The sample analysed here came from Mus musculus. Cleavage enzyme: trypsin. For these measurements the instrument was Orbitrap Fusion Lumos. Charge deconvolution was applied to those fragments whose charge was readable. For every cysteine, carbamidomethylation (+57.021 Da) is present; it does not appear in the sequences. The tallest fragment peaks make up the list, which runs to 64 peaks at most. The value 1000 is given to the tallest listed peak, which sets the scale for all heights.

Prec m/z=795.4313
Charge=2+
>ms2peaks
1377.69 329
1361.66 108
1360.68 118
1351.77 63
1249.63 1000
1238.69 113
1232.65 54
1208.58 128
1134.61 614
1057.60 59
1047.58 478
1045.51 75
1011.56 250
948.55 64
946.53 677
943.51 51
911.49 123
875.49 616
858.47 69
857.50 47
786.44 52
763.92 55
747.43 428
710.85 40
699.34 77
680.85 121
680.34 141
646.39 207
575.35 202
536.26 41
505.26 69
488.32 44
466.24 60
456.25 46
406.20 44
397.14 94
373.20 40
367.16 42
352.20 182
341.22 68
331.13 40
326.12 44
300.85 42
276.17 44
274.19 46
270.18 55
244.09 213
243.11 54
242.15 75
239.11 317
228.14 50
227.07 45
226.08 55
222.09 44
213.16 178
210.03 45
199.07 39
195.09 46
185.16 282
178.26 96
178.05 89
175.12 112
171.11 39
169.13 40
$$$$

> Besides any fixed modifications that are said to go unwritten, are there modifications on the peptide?
No, none to report.

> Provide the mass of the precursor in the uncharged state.
1588.848 Da, calculated as (m/z − 1.00728) × 2.

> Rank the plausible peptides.
VLQDSTAQTASTLVR (prob. 99%)

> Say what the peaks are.
y1 +R = 175.12, y2 +V = 274.19, y4 +TL = 488.32, y5 +S = 575.35, y6 +A = 646.39, y7 +T = 747.43, y8 +Q = 875.49, y9 +A = 946.53, y10 +T = 1047.58, y11 +S = 1134.61, y12 +D = 1249.63, y13 +Q = 1377.69, b2 +VL = 213.16, b3 +Q = 341.22, b4 +D = 456.25, y8-NH3 = 858.47, y13-NH3 = 1360.68, y13-H2O 2+ = 680.34, a2 = 185.16, internal LQ = 242.15, internal QD = 244.09, internal QDS = 331.13

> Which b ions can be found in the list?
b2, b3 and b4.

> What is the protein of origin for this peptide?
Holliday junction recognition protein (Hjurp, Q6PG16), residues 620 to 634.

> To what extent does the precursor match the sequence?
Theoretical m/z = 795.4283, thus error = +3.8 ppm.

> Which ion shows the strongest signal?
m/z 1249.63 is y12: the last 12 residues (DSTAQTASTLVR), charge 1+.